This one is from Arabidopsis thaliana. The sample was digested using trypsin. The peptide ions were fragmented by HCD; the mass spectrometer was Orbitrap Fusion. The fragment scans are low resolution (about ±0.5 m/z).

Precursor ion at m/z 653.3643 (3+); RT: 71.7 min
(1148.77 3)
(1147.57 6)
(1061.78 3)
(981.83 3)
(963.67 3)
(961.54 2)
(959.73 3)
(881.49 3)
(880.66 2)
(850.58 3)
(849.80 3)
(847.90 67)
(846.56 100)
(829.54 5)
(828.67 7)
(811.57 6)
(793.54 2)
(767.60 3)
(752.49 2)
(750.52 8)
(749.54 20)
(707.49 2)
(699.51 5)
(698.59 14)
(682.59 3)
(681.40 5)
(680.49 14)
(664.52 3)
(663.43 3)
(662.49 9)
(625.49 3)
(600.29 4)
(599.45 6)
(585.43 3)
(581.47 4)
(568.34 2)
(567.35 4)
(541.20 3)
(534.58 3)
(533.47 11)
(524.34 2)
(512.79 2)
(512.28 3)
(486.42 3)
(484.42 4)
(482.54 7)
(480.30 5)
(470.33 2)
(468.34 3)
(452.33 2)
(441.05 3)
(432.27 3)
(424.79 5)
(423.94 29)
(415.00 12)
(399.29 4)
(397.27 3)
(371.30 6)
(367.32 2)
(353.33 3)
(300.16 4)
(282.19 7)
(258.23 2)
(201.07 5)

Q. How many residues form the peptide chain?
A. Peptide length = 19 residues.

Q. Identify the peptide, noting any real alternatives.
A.
1. LSVALDVLSTLPSETSLGR (0.99)

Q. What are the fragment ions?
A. {"y4": 432.27, "y5": 533.47, "y6": 662.49, "y7": 749.54, "y8": 846.56, "y8(2+)": 423.94, "y9": 959.73, "b4": 371.30, "b5": 484.42, "b6": 599.45, "b7": 698.59, "b8": 811.57, "y8-H2O(2+)": 415.00, "b4-H2O": 353.33, "b6-H2O": 581.47, "b9-H2O": 880.66, "y13(2+) or b7-H2O": 680.49, "y5 M+1": 534.58, "y6 M+1": 663.43, "b7 M+1": 699.51, "y7 M+1": 750.52}

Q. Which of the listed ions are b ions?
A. b4, b5, b6, b7 and b8.

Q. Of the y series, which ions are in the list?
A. y4, y5, y6, y7, y8 and y9.